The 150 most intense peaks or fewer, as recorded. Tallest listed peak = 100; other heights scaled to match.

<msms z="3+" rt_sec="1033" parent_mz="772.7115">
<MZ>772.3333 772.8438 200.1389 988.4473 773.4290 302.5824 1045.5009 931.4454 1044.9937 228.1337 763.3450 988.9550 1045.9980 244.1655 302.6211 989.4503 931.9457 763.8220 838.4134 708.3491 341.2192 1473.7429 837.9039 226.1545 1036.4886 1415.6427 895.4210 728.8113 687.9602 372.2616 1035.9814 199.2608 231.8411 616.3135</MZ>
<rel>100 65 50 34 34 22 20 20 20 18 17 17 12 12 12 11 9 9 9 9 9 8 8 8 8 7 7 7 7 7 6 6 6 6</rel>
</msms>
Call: NLLDADTTGPSDDKEKEDKPK
Confidence: probable
Competing matches: none
Elemental formula: C96H158N26O40; Monoisotopic mass: 2315.1129 Da; Share of listed intensity explained: 44%; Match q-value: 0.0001; Protein match: PWWP domain-containing protein (ASPBRDRAFT_30009, A0A1L9UIT6); Protein positions: 537-557; Taxon: Aspergillus brasiliensis; Observed mass: 2315.113 Da
Identified fragments: y2 at 244.1655, y3 at 372.2616, y10^2 at 616.3135, y12^2 at 708.3491, y15^2 at 837.9039, y16^2 at 895.4210, y18^2 at 988.4473, y19^2 at 1044.9937, b2 at 228.1337, b3 at 341.2192, y2-18 at 226.1545, y19-18^2 at 1035.9814, a2 at 200.1389, y18^2 M+1 at 988.9550, y18^2 M+2 at 989.4503, y19-18^2 M+1 at 1036.4886, y19^2 M+1 at 1045.5009, y19^2 M+2 at 1045.9980

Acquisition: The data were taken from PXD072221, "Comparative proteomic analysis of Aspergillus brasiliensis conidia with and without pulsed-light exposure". The sample derives from Aspergillus brasiliensis CBS 101740. The sample: strain: CBS 101740; material: conidia; treatment: untreated control; dose: 0 J/cm2. The enzyme used for digestion was trypsin. Acquisition was done on Q Exactive HF.